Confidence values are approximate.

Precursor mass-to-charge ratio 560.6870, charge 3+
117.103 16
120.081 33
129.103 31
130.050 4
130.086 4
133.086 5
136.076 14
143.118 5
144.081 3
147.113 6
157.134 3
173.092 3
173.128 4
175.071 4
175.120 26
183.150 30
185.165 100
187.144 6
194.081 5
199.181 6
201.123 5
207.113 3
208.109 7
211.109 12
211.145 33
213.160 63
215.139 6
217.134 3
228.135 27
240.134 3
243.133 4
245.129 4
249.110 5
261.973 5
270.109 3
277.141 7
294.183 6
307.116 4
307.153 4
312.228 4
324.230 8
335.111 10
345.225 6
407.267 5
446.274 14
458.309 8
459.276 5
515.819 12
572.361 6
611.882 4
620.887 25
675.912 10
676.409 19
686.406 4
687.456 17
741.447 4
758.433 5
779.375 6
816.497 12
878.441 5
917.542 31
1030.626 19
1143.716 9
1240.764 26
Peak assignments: y1 at 175.12; y3 at 345.23; y4 at 446.27; y6 at 687.46; y7 at 816.50; y8 at 917.54; y8 2+ at 459.28; y9 at 1030.63; y9 2+ at 515.82; y10 at 1143.72; y10 2+ at 572.36; y11 at 1240.76; y11 2+ at 620.89; b2 at 213.16; b3 at 312.23; y11-H2O 2+ at 611.88; y12-H2O 2+ at 675.91; y12-NH3 2+ at 676.41; a2 at 185.17; internal PL-CO at 183.15; internal LT-CO at 187.14; internal PL at 211.15; internal LT at 215.14; internal VQ at 228.14; internal PLL at 324.23
Rank 1: VLVQPLLTEKITGLR, very high, 99%
Chemical formula: C77H138N20O21 | Calculated monoisotopic mass: 1679.0345 Da | Explained intensity: 66% | Cleavages seen: 11 of 14 | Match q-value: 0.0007 | Protein match: Large ribosomal subunit protein uL23 (rplW, A0A0K2G9I7) | Cleavage: one end was not made by the enzyme

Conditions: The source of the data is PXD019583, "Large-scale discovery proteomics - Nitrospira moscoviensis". The biological source of the sample is Nitrospira moscoviensis. Sample conditions: strain: M-1; genome: NZ_CP011801.1; material: cells; medium: NOB mineral salts medium with nitrite; setting: membrane bioreactor, steady state; extract: membrane protein fraction (DDM solubilised). Enzyme used for proteolysis: trypsin. The instrument used was Q Exactive.